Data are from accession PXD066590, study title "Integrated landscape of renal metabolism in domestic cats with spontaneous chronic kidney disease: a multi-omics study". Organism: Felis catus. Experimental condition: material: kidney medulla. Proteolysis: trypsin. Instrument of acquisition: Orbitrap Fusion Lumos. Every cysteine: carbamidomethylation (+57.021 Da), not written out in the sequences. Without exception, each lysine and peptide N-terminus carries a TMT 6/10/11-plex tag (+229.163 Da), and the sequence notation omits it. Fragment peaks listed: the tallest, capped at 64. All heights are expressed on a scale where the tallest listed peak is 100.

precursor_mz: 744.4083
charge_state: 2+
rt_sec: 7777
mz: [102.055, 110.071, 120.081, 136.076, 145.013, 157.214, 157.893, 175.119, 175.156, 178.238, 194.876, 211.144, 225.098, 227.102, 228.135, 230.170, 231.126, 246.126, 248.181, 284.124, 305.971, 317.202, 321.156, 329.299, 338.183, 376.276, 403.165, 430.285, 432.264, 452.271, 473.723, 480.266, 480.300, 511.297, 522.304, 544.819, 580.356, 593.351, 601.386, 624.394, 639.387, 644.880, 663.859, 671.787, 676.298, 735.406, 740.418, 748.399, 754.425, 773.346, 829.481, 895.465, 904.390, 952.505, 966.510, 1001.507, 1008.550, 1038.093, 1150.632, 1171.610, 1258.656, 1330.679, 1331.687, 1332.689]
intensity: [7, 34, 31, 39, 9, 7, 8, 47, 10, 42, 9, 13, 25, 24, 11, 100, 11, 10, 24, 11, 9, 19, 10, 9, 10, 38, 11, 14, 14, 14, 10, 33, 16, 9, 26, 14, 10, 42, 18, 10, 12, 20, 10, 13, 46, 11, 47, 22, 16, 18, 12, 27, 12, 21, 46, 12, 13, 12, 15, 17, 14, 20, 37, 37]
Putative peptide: SYIFPELAYR
How sure: firm, 99%
Other possibilities: none in contention
Modified residues: only the fixed ones
Elemental formula: C69[13C]4H107N14[15N]O18
Calculated monoisotopic mass: 1486.8023 Da
Precursor mass error: -0.2 ppm
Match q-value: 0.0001
Protein match: Phenylalanine--tRNA ligase beta subunit (FARSB, A0ABI7ZA70)
Position in protein: 296-305
Protein's organism: Felis catus
Order taken from the database: P5-E6, L7-A8
Interpreted peaks: 102.055 = E immonium; 120.081 = F immonium; 136.076 = Y immonium; 175.119 = y1; 230.170 = tag ion; 317.202 = b1; 321.156 = y2-NH3; 338.183 = y2; 452.271 = a2; 480.266 = b2; 522.304 = y4; 593.351 = b3; 735.406 = p-H2O++; 740.418 = b4; 748.399 = y6; 895.465 = y7; 966.510 = b6; 1008.550 = y8; 1150.632 = b8; 1171.610 = y9